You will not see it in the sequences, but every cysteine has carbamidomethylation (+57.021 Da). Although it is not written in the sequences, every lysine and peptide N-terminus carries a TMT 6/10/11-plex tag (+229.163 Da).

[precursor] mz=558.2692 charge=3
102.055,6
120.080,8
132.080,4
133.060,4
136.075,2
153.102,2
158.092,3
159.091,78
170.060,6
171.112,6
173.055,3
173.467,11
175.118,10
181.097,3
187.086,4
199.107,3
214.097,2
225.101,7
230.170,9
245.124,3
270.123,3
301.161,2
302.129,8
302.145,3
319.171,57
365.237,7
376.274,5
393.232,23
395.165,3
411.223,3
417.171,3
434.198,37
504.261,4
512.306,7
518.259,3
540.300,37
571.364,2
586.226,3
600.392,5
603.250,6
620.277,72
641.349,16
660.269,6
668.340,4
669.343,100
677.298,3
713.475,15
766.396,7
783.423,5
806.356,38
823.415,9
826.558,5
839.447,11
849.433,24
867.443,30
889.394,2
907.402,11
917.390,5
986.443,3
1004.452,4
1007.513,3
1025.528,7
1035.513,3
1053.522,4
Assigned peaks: y1 175.118, y3 319.171, y4 434.198, y5 620.277, y6 806.356, y7 907.402, y8 1004.452, b1 393.232, b2 540.300, b3 669.343, b4 766.396, b5 867.443, b6 1053.522, y1-NH3 158.092, y2-NH3 245.124, y3-H2O 301.161, y3-NH3 302.145, y4-NH3 417.171, y5-NH3 603.250, y5-NH3(2+) 302.129, y6-NH3(2+) 395.165, y7-H2O 889.394, y8-H2O 986.443, b5-H2O 849.433, b6-H2O 1035.513, a1 365.237, a2 512.306, a3 641.349, a5 839.447, a6 1025.528, internal-PT-CO 171.112, internal-DG 173.055, internal-PT-H2O 181.097, internal-PT 199.107, imm E 102.055, imm F 120.080, imm Y 136.075, imm W 159.091, tag ion 230.170
Suggested sequence: YFEPTWWDGSR
Conf.: very high
Mods: only the fixed ones | Elemental formula: C77[13C]4H106N17[15N]O21 | Mass error: -1.6 ppm | Cleavages seen: 9 of 10 | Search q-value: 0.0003 | From protein: asparagine synthase (glutamine-hydrolyzing) (CTHT_0063130, G0SEB2) | Position in protein: 183-193 | Residues the ladder does not order: G9-S10

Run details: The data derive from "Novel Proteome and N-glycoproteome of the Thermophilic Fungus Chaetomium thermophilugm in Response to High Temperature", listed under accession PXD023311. The sample was obtained from Thermochaetoides thermophila. The sample: strain: CGMCC 3.17990; material: mycelium; medium: CCM medium; time: 3 days growth; temperature: 30, 50 and 55 °C mixed in one TMT set; fraction: 6. Digestion: trypsin. Mass spectrometer: Q Exactive Plus. Fragmentation method: HCD.